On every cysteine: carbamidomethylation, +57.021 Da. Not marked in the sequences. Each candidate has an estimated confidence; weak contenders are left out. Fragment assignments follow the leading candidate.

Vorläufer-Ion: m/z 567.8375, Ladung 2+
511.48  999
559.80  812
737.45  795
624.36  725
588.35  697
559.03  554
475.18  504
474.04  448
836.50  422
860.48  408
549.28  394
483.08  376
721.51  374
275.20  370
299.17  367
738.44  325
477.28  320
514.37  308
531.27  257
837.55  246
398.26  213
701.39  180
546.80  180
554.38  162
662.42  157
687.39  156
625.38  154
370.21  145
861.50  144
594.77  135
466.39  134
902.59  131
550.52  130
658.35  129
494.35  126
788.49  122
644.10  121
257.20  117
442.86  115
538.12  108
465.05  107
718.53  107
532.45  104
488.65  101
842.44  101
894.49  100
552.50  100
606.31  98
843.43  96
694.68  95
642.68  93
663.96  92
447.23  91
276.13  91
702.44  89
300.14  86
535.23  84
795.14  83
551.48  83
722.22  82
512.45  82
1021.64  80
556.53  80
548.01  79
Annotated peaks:
275.20,y2+
477.28,y4+
624.36,y5+
737.45,y6+
836.50,y7+
483.08,y8++
1021.64,y9+
299.17,b3+
398.26,b4+
658.35,b6+
860.48,b8+
257.20,y2-H2O+
606.31,y5-H2O+
494.35,b5-NH3+
842.44,b8-H2O+
370.21,a4+
511.48,y9++ or b5+
559.03,precursor-H2O++
559.80,precursor-NH3++
625.38,y5+ isotope
738.44,y6+ isotope
837.55,y7+ isotope
861.50,b8+ isotope
Proposed sequence: LGQVLFSDKK [99%]
Mods: none | Calculated monoisotopic mass: 1133.6445 Da | Mass error: +14.1 ppm | Intensity explained: 54% | Bonds covered: 7 of 9 | Observed mass: 1133.660 Da | Residues whose order the peaks leave open: S7-D8

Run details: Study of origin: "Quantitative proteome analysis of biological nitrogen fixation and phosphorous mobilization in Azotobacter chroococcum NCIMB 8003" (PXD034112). Experimental condition: organism: Azotobacter chroococcum; strain: NCIMB 8003; material: cells. Digest: trypsin. Mass spectrometer Orbitrap Fusion, fragmentation CID. Fragments were measured at unit resolution, so match them within 0.5 m/z.